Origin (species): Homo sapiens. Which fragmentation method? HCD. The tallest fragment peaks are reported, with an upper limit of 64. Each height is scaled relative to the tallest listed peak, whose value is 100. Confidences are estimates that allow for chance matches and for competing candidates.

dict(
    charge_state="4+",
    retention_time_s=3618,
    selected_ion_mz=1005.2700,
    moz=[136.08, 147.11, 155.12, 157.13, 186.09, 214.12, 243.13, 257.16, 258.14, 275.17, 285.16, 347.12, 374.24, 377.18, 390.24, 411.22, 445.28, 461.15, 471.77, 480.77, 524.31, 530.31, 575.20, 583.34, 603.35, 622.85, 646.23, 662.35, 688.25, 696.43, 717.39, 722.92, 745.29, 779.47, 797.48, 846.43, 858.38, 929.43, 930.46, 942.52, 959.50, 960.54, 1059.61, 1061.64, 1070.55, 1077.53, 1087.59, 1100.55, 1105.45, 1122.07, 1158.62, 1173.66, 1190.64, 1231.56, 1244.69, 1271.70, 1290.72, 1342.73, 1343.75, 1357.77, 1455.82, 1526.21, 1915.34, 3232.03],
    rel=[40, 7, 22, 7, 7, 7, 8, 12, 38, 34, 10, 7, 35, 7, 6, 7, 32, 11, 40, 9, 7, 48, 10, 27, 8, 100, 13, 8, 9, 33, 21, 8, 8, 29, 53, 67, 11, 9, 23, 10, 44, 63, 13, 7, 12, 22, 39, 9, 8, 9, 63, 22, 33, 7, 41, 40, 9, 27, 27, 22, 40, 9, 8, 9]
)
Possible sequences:
1) ESLVLTYINAISRGDLPC[+57.0215]M[+15.9949]ENAVLALAQIENSAAVQK - very likely
Modifications: carbamidomethylation on C18 and oxidation on M19 | Molecular formula: C173H289N47O58S2 | Theoretical neutral mass: 4017.0551 Da | Error: -1.0 ppm | Cleavages seen: 13 of 36 | Source protein: Guanylate-binding protein 3 (GBP3, Q9H0R5) | Protein positions: 292-328 | Neutral mass: 4017.051 Da | Residues the ladder does not order: E1-V23, S32-A33
What each peak is:
| m/z | ion |
|---|---|
| 136.08 | immonium Y |
| 147.11 | y1 |
| 257.16 | y2-H2O |
| 258.14 | y2-NH3 |
| 275.17 | y2 |
| 285.16 | int NAV |
| 374.24 | y3 |
| 411.22 | b4-H2O |
| 445.28 | y4 |
| 524.31 | b5-H2O |
| 603.35 | y6 |
| 717.39 | y7 |
| 846.43 | y8 |
| 959.50 | y9 |
| 1070.55 | y10-NH3 |
| 1087.59 | y10 |
| 1158.62 | y11 |
| 1271.70 | y12 |
| 1342.73 | y13 |
| 1455.82 | y14 |